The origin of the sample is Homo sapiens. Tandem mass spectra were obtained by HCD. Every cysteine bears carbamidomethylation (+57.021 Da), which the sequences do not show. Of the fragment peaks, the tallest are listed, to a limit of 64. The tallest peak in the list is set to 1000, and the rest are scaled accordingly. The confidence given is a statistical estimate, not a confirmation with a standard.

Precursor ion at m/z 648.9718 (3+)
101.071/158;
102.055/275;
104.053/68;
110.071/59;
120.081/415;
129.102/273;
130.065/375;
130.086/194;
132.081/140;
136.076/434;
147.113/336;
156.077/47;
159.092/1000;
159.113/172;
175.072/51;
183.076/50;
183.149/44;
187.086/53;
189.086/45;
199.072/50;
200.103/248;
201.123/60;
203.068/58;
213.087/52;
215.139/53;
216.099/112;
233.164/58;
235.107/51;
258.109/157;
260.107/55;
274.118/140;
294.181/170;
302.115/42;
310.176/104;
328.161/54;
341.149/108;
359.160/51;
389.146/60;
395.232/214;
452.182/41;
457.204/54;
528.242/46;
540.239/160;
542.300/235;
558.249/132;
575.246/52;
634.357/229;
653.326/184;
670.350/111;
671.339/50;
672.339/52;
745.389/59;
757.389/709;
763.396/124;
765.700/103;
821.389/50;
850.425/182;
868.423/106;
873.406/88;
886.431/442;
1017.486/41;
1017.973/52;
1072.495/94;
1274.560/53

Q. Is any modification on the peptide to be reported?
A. No, nothing to report.

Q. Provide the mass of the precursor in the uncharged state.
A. That works out to 1943.894 Da: (m/z − 1.00728) × 3.

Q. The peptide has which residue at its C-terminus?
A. The residue is lysine (K).

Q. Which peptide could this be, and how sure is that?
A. AQQETLSDWESQFTFK
Estimated probability: 99%

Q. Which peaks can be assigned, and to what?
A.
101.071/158 [imm. Q];
102.055/275 [imm. E];
104.053/68 [none];
110.071/59 [none];
120.081/415 [imm. F];
129.102/273 [y1-H2O];
130.065/375 [none];
130.086/194 [y1-NH3];
132.081/140 [none];
136.076/434 [none];
147.113/336 [y1];
156.077/47 [none];
159.092/1000 [imm. W];
159.113/172 [none];
175.072/51 [internal SD-CO];
183.076/50 [b2-NH3];
183.149/44 [none];
187.086/53 [none];
189.086/45 [none];
199.072/50 [none];
200.103/248 [b2];
201.123/60 [internal LS];
203.068/58 [internal SD];
213.087/52 [none];
215.139/53 [internal TL];
216.099/112 [internal SQ];
233.164/58 [none];
235.107/51 [none];
258.109/157 [internal QE];
260.107/55 [none];
274.118/140 [internal DW-CO];
294.181/170 [y2];
302.115/42 [internal DW];
310.176/104 [none];
328.161/54 [b3];
341.149/108 [none];
359.160/51 [none];
389.146/60 [internal SDW];
395.232/214 [y3];
452.182/41 [none];
457.204/54 [b4];
528.242/46 [y8-NH3++];
540.239/160 [b5-H2O];
542.300/235 [y4];
558.249/132 [b5];
575.246/52 [none];
634.357/229 [none];
653.326/184 [b6-H2O];
670.350/111 [y5];
671.339/50 [b6];
672.339/52 [none];
745.389/59 [none];
757.389/709 [y6];
763.396/124 [none];
765.700/103 [none];
821.389/50 [none];
850.425/182 [none];
868.423/106 [y7-H2O];
873.406/88 [b8];
886.431/442 [y7];
1017.486/41 [none];
1017.973/52 [none];
1072.495/94 [y8];
1274.560/53 [y10]

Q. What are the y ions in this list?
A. y1, y2, y3, y4, y5, y6, y7, y8 and y10.

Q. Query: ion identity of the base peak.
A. The ion imm. W accounts for m/z 159.092: the immonium ion of tryptophan.

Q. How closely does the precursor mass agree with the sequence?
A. The expected m/z is 648.9707, making the error +1.8 ppm.